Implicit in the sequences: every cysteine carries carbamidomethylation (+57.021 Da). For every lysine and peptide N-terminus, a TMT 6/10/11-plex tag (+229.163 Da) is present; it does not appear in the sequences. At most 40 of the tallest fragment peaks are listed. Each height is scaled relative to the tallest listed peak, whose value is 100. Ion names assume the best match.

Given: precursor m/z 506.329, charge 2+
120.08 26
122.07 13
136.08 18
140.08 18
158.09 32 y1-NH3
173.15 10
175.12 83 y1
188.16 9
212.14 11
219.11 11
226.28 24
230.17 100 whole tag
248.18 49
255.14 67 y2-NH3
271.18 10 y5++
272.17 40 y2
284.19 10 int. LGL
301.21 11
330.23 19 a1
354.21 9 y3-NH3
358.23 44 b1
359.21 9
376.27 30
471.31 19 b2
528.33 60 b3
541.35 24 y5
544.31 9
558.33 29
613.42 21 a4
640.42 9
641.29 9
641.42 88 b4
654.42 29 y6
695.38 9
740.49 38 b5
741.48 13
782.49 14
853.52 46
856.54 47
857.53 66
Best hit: QLGLVPR (high, 98%)
Modifications: only the fixed ones
Formula: C43[13C]4H83N12[15N]O11
Calculated mass: 1010.6440 Da
Intensity explained: 59%
Bond coverage: 6 of 6
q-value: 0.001

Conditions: The specimen is from Homo sapiens. Recorded for this sample: strain: SaOS-2; material: osteosarcoma cells; tmt mix: MST4 overexpression and empty vector control, three replicates each. Cleavage enzyme: trypsin. Fragmentation was carried out by HCD, with Orbitrap Fusion as the instrument.